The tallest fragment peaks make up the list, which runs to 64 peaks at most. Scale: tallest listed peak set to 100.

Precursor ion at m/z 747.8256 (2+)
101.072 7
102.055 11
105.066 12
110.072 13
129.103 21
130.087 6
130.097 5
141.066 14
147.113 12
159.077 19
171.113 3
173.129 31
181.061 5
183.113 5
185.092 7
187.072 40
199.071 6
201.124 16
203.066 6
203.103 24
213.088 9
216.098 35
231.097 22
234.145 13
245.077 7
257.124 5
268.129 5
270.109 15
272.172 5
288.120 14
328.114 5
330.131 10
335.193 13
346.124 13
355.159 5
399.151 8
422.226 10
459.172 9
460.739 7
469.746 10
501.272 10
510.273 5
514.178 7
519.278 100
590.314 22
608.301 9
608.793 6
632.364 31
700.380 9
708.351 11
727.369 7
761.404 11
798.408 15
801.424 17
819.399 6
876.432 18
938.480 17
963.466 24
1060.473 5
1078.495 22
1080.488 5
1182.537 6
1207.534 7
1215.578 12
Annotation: 147.113 = y1+, 234.145 = y2+, 335.193 = y3+, 422.226 = y4+, 519.278 = y5+, 632.364 = y6+, 761.404 = y7+, 876.432 = y8+, 963.466 = y9+, 1078.495 = y10+, 1207.534 = y11+, 187.072 = b2+, 288.120 = b3+, 129.103 = y1-H2O+, 130.087 = y1-NH3+, 501.272 = y5-H2O+, 1060.473 = y10-H2O+, 270.109 = b3-H2O+, 399.151 = b4-H2O+, 514.178 = b5-H2O+, 159.077 = a2+, 185.092 = PS internal, 203.066 = DS internal, 203.103 = ET-CO internal, 213.088 = ET-H2O internal, 231.097 = ET internal, 245.077 = ED internal, 328.114 = TED-H2O internal, 346.124 = TED internal, 102.055 = E immonium
Rank 1: GETEDSN(+0.98)ELPSTSK [confident]
Modified residues: deamidation on N7 | Molecular formula: C59H95N15O30 | Precursor mass error: -0.2 ppm | Backbone bonds with an ion: 12 of 13

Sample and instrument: This one is from Drosophila melanogaster. Protease for the digest: trypsin. Instrument and fragmentation method: Q Exactive, HCD.